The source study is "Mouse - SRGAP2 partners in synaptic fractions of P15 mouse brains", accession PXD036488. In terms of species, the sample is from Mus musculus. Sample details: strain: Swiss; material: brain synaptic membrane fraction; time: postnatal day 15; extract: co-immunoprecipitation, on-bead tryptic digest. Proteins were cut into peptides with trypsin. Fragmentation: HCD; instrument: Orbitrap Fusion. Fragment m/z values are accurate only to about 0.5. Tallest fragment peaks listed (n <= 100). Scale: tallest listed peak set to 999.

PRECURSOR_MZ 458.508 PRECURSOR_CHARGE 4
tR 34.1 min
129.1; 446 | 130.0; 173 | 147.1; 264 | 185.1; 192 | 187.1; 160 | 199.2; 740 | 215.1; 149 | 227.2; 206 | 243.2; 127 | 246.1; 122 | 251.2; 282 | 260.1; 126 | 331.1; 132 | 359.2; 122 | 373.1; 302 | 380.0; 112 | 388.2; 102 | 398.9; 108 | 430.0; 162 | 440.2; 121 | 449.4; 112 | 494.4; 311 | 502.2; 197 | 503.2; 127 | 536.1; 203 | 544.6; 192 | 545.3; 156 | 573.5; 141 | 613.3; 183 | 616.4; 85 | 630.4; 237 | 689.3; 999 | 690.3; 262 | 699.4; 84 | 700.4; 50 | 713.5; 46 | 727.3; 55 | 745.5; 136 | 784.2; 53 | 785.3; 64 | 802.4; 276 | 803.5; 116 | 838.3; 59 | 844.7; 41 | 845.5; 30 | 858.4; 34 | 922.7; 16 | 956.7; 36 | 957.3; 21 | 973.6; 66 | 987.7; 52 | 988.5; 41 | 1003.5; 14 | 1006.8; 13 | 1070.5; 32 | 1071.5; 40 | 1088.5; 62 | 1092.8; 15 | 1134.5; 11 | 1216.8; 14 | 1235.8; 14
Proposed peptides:
1. LHIDHEIETLQNKIK | 0.99
Formula: C81H135N23O25
Monoisotopic mass: 1829.9999 Da
Intensity explained: 40%
Cleavages seen: 12 of 14
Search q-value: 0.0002
Protein: Extracellular sulfatase Sulf-2 (Sulf2, Q8CFG0)
Position in protein: 634-648
Taxon: Mus musculus
Precursor neutral mass: 1830.003 Da
Order taken from the database: I3-H5
Fragment ions: y1+ (147.1) | y2+ (260.1) | y3+ (388.2) | y4+ (502.2) | y5+ (630.4) | y7+ (844.7) | y8+ (973.6) | y14+++ (573.5) | b2+ (251.2) | b5+ (616.4) | b6+ (745.5) | b6++ (373.1) | b7+ (858.4) | b7++ (430.0) | b8+ (987.7) | b8++ (494.4) | b9+ (1088.5) | y1-H2O+ (129.1) | y2-NH3+ (243.2) | y5-NH3+ (613.3) | b6-H2O+ (727.3) | b9-H2O+ (1070.5) | b12-H2O++ (713.5) | b8+ M+1 (988.5)